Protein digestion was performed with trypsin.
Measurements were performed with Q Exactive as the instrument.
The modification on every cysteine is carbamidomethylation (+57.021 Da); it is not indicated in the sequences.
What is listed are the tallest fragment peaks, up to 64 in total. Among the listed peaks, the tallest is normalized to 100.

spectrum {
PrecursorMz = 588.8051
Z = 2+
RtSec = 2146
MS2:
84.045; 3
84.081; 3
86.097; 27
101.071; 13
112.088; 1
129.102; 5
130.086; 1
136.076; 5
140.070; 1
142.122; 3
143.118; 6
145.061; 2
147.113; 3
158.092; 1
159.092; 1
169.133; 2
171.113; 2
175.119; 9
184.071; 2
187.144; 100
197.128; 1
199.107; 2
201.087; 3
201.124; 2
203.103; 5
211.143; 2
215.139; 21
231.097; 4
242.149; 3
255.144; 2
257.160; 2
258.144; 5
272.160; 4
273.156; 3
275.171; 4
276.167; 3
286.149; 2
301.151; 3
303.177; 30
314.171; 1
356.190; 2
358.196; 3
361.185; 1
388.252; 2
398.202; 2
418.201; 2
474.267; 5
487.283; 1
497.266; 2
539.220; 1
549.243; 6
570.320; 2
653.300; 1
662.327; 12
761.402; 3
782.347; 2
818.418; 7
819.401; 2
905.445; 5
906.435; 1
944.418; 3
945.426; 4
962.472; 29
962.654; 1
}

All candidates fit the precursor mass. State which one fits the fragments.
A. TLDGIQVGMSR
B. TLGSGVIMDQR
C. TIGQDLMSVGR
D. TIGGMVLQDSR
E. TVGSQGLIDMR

B, peptide TLGSGVIMDQR. Count the b and y ions that match: 3 for A, 11 for B, 5 for C, 5 for D and 3 for E.

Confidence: very strong, 99%
Ion assignments: 84.045 -> imm(Q-17) | 86.097 -> imm(L/I) | 101.071 -> imm(Q) | 112.088 -> imm(R-17) | 143.118 -> int(LG-28) | 145.061 -> int(GS) | 158.092 -> y1-17 | 171.113 -> int(LG) | 175.119 -> y1 | 187.144 -> a2 | 197.128 -> b2-18 | 215.139 -> b2 | 258.144 -> int(LGS) | 272.160 -> b3 | 286.149 -> y2-17 | 301.151 -> int(GSGV) | 303.177 -> y2 | 398.202 -> b5-18 | 418.201 -> y3 | 497.266 -> b6-18 | 549.243 -> y4 | 662.327 -> y5 | 761.402 -> y6 | 818.418 -> y7 | 905.445 -> y8 | 962.472 -> y9